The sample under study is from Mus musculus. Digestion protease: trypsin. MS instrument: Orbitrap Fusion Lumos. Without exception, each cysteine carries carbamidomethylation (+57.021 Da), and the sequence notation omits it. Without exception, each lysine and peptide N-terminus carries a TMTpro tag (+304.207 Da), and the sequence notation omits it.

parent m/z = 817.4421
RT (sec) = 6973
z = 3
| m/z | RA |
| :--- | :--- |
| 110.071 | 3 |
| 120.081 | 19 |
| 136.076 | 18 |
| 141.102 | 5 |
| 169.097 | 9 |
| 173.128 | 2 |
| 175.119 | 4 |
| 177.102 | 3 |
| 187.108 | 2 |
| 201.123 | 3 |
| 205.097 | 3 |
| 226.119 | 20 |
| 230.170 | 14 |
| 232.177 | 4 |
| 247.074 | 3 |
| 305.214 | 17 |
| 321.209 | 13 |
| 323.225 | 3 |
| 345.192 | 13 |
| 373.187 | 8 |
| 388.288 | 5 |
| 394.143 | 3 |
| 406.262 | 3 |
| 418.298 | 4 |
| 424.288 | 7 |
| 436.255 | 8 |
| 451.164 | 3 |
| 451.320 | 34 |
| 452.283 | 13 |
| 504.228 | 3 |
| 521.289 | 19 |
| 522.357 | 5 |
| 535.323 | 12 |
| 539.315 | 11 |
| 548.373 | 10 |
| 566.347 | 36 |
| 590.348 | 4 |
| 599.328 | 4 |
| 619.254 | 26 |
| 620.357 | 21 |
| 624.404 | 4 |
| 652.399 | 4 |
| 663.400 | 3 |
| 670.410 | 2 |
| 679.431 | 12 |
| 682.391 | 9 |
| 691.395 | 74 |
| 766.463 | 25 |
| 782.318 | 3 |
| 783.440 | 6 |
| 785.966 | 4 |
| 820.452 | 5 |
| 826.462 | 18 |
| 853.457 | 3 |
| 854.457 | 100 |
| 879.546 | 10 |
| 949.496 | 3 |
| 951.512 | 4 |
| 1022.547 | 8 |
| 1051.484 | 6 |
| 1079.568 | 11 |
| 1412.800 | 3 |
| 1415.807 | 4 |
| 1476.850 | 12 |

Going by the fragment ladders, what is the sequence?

For precursor m/z 817.4421 and charge 3+: neutral mass 2449.304 Da.

y series, reading in from the C-terminus, initial value water plus a proton (19.018):
y1 451.320: +432.302 = K(+304.21)
y2 566.347: +115.027 = D
y3 679.431: +113.084 = L/I
y4 766.463: +87.032 = S
y5 879.546: +113.083 = L/I
Gap from the last y ion to MH+: 1570.77 = a gap, left open

b series, read from the N-terminus, beginning at a proton (1.007):
b1 406.262: +405.255 = T with the terminal +304.21
b2 521.289: +115.027 = D
b3 620.357: +99.068 = V
b4 691.395: +71.038 = A
b5 854.457: +163.062 = Y
b6 951.512: +97.055 = P
b7 1022.547: +71.035 = A
b8 1079.568: +57.021 = G

b 1079.568 plus y 879.546 differs from the neutral mass plus two protons by 492.21 = a gap, left open

Reading, N- to C-terminus: TDVAYPAG[492.21 Da]LSLDK (unresolved stretches are given as masses). Each L may be isoleucine.

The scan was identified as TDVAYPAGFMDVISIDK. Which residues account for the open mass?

FMDV weighs 492.204, for the gap of 492.21.
The peptide's calculated mass is 2449.306 Da.

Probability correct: 0.99
Fragment assignments: 120.081 -> immonium F, 136.076 -> immonium Y, 141.102 -> internal-PA-CO, 169.097 -> internal-PA, 173.128 -> internal-IS-CO, 177.102 -> internal-GF-CO, 201.123 -> internal-IS, 205.097 -> internal-GF, 226.119 -> internal-PAG, 247.074 -> internal-MD, 305.214 -> tag ion, 373.187 -> internal-PAGF, 394.143 -> internal-FMD, 406.262 -> b1, 451.164 -> internal-GFMD, 451.320 -> y1, 504.228 -> internal-PAGFM, 521.289 -> b2, 566.347 -> y2, 619.254 -> internal-PAGFMD, 620.357 -> b3, 663.400 -> a4, 679.431 -> y3, 691.395 -> b4, 766.463 -> y4, 826.462 -> a5, 854.457 -> b5, 879.546 -> y5, 951.512 -> b6, 1022.547 -> b7, 1079.568 -> b8